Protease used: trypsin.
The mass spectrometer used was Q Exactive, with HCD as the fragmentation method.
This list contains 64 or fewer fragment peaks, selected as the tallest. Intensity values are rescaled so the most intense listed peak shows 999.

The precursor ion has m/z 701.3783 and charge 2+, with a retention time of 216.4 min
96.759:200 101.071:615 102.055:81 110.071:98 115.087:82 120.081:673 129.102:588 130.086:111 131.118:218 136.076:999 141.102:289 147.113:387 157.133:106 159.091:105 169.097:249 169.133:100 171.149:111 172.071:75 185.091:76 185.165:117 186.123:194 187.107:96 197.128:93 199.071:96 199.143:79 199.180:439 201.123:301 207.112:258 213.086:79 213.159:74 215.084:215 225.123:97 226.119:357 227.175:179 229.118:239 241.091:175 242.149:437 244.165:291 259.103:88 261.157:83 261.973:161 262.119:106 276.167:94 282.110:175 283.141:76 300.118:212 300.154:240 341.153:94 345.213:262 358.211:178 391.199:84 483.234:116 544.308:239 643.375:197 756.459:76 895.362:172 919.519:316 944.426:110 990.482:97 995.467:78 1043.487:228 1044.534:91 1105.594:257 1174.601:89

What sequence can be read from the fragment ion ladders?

A precursor at m/z 701.3783 with charge 2+ means a neutral mass of 1400.742 Da.

y series (read from the C-terminus; start 19.018, water plus a proton):
y1 147.113: +128.095 = K
y2 244.165: +97.052 = P
y3 358.211: +114.046 = N
y? 544.308: +186.097 = maybe W, or S + V; order not shown
y? 643.375: +99.067 = V
y? 756.459: +113.084 = L/I
y? 919.519: +163.060 = Y
y? 1105.594: +186.075 = W
MH+ minus the last y ion: 296.16 = an unread stretch

b ions, from the N-terminus, starting at a proton (1.007):
b2 169.097: +168.090 = maybe A + P; order not shown
b4 483.234: +314.137 = maybe Q + W; order not shown

From b 169.097, y 1105.594 and the neutral mass: 128.07 = Q

Together the steps give [gap 168.090]QWYLV[gap 186.097]NPK, with each open stretch written as its mass. L = Leu or Ile.

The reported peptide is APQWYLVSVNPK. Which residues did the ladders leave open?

168.090 Da is AP, whose residues add up to 168.090.
186.097 Da is SV, whose residues add up to 186.100.
Calculated mass 1400.745 Da; observed 1400.742 Da.

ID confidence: 0.99
What each peak is: 136.076 (immonium Y), 101.071 (immonium Q), 129.102 (y(1)-H2O), 147.113 (y(1)), 919.519 (y(8)), 244.165 (y(2)), 141.102 (a(2)), 1105.594 (y(9)), 169.097 (b(2)), 544.308 (y(5)), 643.375 (y(6)), 358.211 (y(3)), 483.234 (b(4)), 130.086 (y(1)-NH3), 159.091 (immonium W), 756.459 (y(7))